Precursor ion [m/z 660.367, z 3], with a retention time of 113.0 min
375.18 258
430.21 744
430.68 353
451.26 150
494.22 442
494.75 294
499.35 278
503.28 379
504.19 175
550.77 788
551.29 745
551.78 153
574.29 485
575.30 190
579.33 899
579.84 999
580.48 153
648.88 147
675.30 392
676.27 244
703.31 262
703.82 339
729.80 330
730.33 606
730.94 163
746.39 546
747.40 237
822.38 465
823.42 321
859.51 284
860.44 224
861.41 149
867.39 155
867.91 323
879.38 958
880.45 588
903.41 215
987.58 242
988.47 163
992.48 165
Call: [+304.2071]-VDNLLQLGFTAQEAR (99%)
Chemical formula: C81[13C]7H144N22[15N]2O27
Cleavages seen: 11 of 14
From protein: NEDD8 ultimate buster 1 (NUB1, Q9Y5A7)
Residues: 380-394
Observed mass: 1978.079 Da
Marked peaks: 375.18 is y3; 503.28 is y4; 550.77 is b7^2; 574.29 is y5; 575.30 is y5 isotope; 579.84 is b8^2; 675.30 is y6; 703.82 is b10^2; 746.39 is b4; 747.40 is b4 isotope; 822.38 is y7; 859.51 is b5; 867.91 is b13^2; 879.38 is y8; 880.45 is y8 isotope; 903.41 is b14^2; 987.58 is b6; 988.47 is b6 isotope; 992.48 is y9

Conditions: Sample: Homo sapiens. The sample: strain: Ramos; material: cells; extract: streptavidin enrichment of probe-labelled proteins (protein-directed ABPP); method: TMT multiplex, MS3, Orbitrap; multiplexed conditions: DMSO or competitors FWG-1A, FWG-1B, FWG-2A, FWG-2B (50 µM, 3 h) followed by alkyne probes FWG-3A, FWG-3B, FWG-4A, FWG-4B (10 µM, 1 h); fraction: 08. Protein digestion was performed with trypsin. Fragmentation was carried out by CID. The fragment scans are low resolution (about ±0.5 m/z).